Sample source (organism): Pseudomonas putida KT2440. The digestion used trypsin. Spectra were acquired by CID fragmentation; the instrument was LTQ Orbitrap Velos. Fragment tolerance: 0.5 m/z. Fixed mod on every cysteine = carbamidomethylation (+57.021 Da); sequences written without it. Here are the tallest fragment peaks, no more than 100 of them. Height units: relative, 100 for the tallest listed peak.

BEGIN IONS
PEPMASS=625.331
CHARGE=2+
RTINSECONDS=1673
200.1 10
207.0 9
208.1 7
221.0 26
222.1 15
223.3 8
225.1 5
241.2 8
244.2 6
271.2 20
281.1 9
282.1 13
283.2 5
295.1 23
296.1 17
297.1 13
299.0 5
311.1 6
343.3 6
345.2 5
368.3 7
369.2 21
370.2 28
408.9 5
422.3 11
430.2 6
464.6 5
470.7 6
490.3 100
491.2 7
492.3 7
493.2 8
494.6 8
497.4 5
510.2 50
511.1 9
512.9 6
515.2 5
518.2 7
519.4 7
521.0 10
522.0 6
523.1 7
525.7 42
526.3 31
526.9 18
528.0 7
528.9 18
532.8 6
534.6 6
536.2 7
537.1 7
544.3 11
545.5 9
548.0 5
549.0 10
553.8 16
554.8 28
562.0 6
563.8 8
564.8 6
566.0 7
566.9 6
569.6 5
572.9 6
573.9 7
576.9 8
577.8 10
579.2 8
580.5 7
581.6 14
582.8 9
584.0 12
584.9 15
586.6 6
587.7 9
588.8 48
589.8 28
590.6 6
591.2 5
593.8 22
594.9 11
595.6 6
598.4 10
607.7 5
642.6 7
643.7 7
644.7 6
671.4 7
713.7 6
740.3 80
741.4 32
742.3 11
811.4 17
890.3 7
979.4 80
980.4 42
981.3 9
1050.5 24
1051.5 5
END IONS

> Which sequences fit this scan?
AQAPAAPVNSPAR (0.99)

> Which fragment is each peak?
200.1  b2
271.2  b3
343.3  y3
368.3  b4
430.2  y4
490.3  y10++
493.2  b6-NH3
510.2  b6
511.1  b6 isotope
525.7  y11++
544.3  y5
740.3  y7
741.4  y7 isotope
811.4  y8
890.3  b10-NH3
979.4  y10
980.4  y10 isotope
1050.5  y11
1051.5  y11 isotope

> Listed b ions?
b2, b3, b4 and b6.